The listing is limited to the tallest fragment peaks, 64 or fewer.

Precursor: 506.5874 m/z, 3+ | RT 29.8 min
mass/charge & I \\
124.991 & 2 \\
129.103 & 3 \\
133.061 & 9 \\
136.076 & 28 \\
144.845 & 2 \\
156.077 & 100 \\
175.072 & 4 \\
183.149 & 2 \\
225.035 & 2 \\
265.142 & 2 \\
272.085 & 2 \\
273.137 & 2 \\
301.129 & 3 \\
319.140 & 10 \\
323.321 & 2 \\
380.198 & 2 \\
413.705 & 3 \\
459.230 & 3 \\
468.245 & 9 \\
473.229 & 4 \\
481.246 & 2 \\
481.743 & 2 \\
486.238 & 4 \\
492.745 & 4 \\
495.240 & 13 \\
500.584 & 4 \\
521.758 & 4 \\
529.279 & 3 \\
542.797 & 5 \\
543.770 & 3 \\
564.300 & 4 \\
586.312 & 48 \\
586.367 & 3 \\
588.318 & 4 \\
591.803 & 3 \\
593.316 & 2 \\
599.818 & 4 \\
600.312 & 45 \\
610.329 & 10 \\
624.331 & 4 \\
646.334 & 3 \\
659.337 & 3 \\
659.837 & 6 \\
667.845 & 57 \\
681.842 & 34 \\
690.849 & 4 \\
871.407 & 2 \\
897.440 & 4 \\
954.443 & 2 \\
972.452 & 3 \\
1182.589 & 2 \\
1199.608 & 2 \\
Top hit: DSNSRRATTPLYH
P(correct): 90%
Other candidates: none close
Monoisotopic mass: 1516.7383 Da; Error: +1.4 ppm; Intensity explained: 56%; Backbone bonds with an ion: 5 of 12; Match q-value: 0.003; Neutral mass: 1516.740 Da
Interpreted peaks: 156.077 (y1); 319.140 (y2); 529.279 (y4); 265.142 (y4(2+)); 468.245 (y12(3+)); 495.240 (b9(2+)); 543.770 (b10(2+)); 1199.608 (b11); 600.312 (b11(2+)); 681.842 (b12(2+)); 301.129 (y2-H2O); 871.407 (b8-NH3); 972.452 (b9-NH3); 486.238 (b9-H2O(2+)); 1182.589 (b11-NH3); 591.803 (b11-NH3(2+)); 175.072 (a2); 500.584 (precursor-H2O(3+)); 136.076 (immonium Y)

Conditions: Proteins were proteolysed with Asp-N. Instrument used: Orbitrap Exploris 480. Fragmentation used: HCD.